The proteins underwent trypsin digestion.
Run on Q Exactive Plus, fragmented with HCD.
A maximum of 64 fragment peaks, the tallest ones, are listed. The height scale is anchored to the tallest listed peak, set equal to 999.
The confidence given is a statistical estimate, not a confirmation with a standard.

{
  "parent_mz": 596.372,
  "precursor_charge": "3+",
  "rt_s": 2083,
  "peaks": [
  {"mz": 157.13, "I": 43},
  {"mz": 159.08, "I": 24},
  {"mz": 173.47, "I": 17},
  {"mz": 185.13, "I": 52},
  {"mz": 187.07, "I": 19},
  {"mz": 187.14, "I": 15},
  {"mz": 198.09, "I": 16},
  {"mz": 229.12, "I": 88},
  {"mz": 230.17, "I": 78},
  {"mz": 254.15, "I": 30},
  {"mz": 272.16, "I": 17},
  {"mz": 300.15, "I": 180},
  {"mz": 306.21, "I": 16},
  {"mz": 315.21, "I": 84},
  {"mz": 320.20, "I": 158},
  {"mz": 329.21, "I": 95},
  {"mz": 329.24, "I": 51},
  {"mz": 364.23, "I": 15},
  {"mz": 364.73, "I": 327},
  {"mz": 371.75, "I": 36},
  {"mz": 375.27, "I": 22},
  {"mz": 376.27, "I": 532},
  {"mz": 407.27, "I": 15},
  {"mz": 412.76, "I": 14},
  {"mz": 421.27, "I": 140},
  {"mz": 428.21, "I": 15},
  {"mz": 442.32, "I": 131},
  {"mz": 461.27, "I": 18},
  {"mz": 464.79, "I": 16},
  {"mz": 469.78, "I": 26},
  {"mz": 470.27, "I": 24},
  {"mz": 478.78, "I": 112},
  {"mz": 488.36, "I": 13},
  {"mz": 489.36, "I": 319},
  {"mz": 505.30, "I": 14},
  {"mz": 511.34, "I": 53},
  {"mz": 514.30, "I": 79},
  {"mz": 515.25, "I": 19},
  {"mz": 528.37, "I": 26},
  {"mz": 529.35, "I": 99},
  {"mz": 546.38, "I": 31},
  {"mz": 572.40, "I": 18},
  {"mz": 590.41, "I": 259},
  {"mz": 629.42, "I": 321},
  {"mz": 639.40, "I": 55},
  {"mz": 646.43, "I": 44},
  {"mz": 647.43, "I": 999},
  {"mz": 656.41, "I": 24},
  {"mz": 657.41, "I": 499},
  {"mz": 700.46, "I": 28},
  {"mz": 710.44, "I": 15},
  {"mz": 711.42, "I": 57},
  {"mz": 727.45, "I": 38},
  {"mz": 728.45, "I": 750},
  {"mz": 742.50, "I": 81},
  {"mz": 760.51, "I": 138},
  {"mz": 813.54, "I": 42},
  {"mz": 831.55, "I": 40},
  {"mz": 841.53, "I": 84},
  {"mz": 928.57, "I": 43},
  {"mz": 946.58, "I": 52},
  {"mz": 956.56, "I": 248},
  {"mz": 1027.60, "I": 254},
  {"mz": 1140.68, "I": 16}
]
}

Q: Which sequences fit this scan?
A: [TMT6plex]-VLSQALDALGTLK[TMT6plex] [99%]

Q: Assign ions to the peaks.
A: y4+ 647.43; b5+ 728.45; y1+ 376.27; b4+ 657.41; y4-H2O+ 629.42; y2+ 489.36; y3+ 590.41; b8+ 1027.60; b7+ 956.56; internal-ALD 300.15; y5+ 760.51; b2+ 442.32; b3+ 529.35; internal-LD 229.12; y4-H2O++ 315.21; b6+ 841.53; y5-H2O+ 742.50; intact tag 230.17; b5-NH3+ 711.42; b4-H2O+ 639.40; b3-H2O+ 511.34; y7+ 946.58; internal-AL 185.13; b1+ 329.24; y7-H2O+ 928.57; internal-AL-CO 157.13; y6-H2O+ 813.54; y6+ 831.55; y5-H2O++ 371.75; internal-LGT-H2O 254.15; a5+ 700.46; internal-GT 159.08; internal-DA 187.07; y3-H2O+ 572.40; internal-LGT 272.16; b9+ 1140.68; y7-H2O++ 464.79; internal-QALD 428.21; b5-H2O+ 710.44; y6-H2O++ 407.27

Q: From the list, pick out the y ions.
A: y1, y2, y3, y4, y5, y6 and y7.

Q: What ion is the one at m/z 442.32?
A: Ion: b2+. m/z: 442.32. Corresponds to the first 2 residues (VL), charge 1+.

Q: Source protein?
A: Aminopeptidase (CTHT_0020550, G0S3C8, Chaetomium thermophilum), residues 608 to 620.

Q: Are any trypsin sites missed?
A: Zero missed sites.